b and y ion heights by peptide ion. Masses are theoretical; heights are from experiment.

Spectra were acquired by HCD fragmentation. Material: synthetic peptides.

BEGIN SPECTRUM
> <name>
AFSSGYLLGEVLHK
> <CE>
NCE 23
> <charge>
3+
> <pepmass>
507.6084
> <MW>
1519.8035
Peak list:
147.113 = 10 y1
219.113 = 150 b2
284.172 = 20 y2
306.145 = 20 b3
341.698 = 10 y6^2
398.240 = 20 y7^2
496.324 = 10 y4
536.313 = 10 y9^2
564.824 = 70 y10^2
608.340 = 110 y11^2
625.367 = 10 y5
651.856 = 999 y12^2
682.388 = 130 y6
725.390 = 90 y13^2
795.472 = 70 y7
908.556 = 40 y8
END SPECTRUM

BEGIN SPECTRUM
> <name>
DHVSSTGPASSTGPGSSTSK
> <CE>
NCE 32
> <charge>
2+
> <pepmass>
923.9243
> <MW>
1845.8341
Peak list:
147.113 = 20 y1
234.145 = 60 y2
253.093 = 999 b2
335.193 = 40 y3
352.162 = 679 b3
422.225 = 70 y4
439.194 = 220 b4
509.257 = 40 y5
526.226 = 50 b5
627.273 = 50 b6
663.331 = 200 y7
684.295 = 80 b7
720.352 = 240 y8
821.400 = 110 y9
852.385 = 60 b9
866.411 = 80 y19^2
908.432 = 140 y10
939.417 = 40 b10
995.464 = 150 y11
1026.449 = 20 b11
1066.501 = 30 y12
1127.496 = 40 b12
1163.554 = 290 y13
1184.518 = 60 b13
1220.575 = 350 y14
1321.623 = 180 y15
1408.655 = 170 y16
1425.624 = 10 b16
1495.687 = 450 y17
1594.755 = 170 y18
END SPECTRUM

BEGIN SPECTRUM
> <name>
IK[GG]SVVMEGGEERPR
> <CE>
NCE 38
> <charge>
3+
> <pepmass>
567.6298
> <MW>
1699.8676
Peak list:
175.119 = 110 y1
214.640 = 60 y3^2
272.172 = 140 y2
279.161 = 40 y4^2
356.229 = 50 b2
400.704 = 200 y7^2
428.273 = 80 y3
465.225 = 60 y8^2
530.746 = 180 y9^2
557.315 = 70 y4
580.280 = 320 y10^2
629.814 = 230 y11^2
673.330 = 999 y12^2
794.399 = 360 y13^2
800.401 = 130 y7
929.444 = 90 y8
1060.484 = 100 y9
1159.552 = 50 y10
END SPECTRUM

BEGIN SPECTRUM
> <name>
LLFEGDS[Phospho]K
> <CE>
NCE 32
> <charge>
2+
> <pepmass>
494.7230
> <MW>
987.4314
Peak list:
147.113 = 380 y1
227.175 = 999 b2
314.111 = 160 y2
374.244 = 50 b3
381.639 = 50 y6^2
486.160 = 360 y4
560.308 = 30 b5
615.202 = 170 y5
762.271 = 999 y6
875.355 = 220 y7
END SPECTRUM

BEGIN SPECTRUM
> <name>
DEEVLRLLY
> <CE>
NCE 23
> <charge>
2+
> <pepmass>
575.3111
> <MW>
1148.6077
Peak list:
182.081 = 979 y1
245.077 = 839 b2
295.165 = 350 y2
371.690 = 270 b6^2
374.119 = 829 b3
408.249 = 80 y3
428.232 = 509 b7^2
453.276 = 80 y7^2
473.188 = 430 b4
484.774 = 380 b8^2
517.798 = 10 y8^2
564.350 = 450 y4
586.272 = 100 b5
677.434 = 989 y5
742.373 = 350 b6
776.503 = 619 y6
855.457 = 979 b7
905.545 = 719 y7
968.541 = 999 b8
END SPECTRUM

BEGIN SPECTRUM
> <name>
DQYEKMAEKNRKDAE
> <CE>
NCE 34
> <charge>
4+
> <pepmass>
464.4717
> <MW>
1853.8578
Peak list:
148.060 = 709 y1
219.098 = 130 y2
244.093 = 450 b2
397.864 = 90 y10^3
430.733 = 300 y7^2
440.563 = 140 y11^3
483.577 = 130 y12^3
495.254 = 270 y8^2
530.773 = 999 y9^2
537.931 = 939 y13^3
596.293 = 819 y10^2
660.340 = 729 y11^2
724.862 = 280 y12^2
732.363 = 140 y6
860.458 = 90 y7
1060.538 = 50 y9
1191.579 = 50 y10
END SPECTRUM

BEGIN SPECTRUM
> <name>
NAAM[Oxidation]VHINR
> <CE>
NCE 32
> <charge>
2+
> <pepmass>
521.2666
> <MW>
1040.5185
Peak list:
175.119 = 250 y1
186.087 = 589 b2
257.124 = 360 b3
270.156 = 110 y4^2
289.162 = 290 y2
319.690 = 60 y5^2
393.208 = 130 y6^2
402.246 = 400 y3
404.160 = 220 b4
428.727 = 460 y7^2
464.245 = 290 y8^2
503.228 = 30 b5
539.305 = 999 y4
638.373 = 709 y5
640.287 = 70 b6
753.371 = 40 b7
785.409 = 320 y6
856.446 = 390 y7
927.483 = 20 y8
END SPECTRUM

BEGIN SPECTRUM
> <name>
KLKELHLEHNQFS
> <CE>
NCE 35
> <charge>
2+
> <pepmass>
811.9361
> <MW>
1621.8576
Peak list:
106.050 = 71 y1
242.186 = 452 b2
253.118 = 143 y2
370.281 = 214 b3
495.220 = 95 y4
496.300 = 24 b8^2
499.324 = 119 b4
564.830 = 333 b9^2
612.408 = 285 b5
621.851 = 999 b10^2
632.279 = 500 y5
685.881 = 904 b11^2
691.347 = 143 y11^2
749.467 = 476 b6
759.415 = 452 b12^2
761.321 = 190 y6
862.551 = 405 b7
874.405 = 190 y7
991.594 = 476 b8
1011.464 = 357 y8
1124.548 = 167 y9
1128.652 = 238 b9
1242.695 = 238 b10
1381.686 = 143 y11
END SPECTRUM